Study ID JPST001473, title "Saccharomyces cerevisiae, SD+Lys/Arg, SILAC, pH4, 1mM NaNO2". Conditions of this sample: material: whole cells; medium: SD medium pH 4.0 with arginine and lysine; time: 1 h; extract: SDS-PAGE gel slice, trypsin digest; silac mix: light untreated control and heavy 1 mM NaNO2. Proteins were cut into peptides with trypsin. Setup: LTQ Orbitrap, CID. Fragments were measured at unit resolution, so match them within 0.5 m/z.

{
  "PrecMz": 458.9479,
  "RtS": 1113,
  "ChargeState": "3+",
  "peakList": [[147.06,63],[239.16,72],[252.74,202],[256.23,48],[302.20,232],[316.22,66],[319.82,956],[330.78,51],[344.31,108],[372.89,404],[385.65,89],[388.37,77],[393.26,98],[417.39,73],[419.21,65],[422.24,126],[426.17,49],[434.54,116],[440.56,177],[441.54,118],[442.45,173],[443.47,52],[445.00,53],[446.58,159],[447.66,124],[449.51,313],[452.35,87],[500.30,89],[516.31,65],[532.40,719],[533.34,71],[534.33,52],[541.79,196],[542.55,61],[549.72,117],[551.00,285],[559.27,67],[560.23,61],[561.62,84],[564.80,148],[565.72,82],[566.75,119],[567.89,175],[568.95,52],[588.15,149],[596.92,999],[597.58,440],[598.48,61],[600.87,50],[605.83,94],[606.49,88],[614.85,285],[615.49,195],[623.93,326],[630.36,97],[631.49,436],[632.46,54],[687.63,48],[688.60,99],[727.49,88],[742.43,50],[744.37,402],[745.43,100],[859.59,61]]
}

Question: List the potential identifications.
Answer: VRYLVGGNKIQK 99%

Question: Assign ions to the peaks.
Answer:
y(1) 147.06
b(2)-NH3 239.16
b(2) 256.23
y(9)^3+ 319.82
y(6)^2+ 344.31
y(7)^2+ 372.89
y(3) 388.37
b(3) 419.21
y(8)^2+ 422.24
y(4) 516.31
b(4) 532.40
b(4) isotope 533.34
b(10)^2+ 551.00
b(11)^2+ 614.85
y(5) 630.36
b(5) 631.49
b(5) isotope 632.46
y(6) 687.63
b(6) 688.60
b(7)-H2O or y(7)-NH3 727.49
y(7) 744.37
b(8) 859.59

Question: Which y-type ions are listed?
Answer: y1, y3, y4, y5, y6, y7, y8 and y9.

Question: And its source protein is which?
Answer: Small ribosomal subunit protein eS7A (RPS7A, P26786), residues 140 to 151; number of other genes with the same peptide: 1.

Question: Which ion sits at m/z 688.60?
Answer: The ion b(6) accounts for m/z 688.60: the first 6 residues (VRYLVG), charge 1+.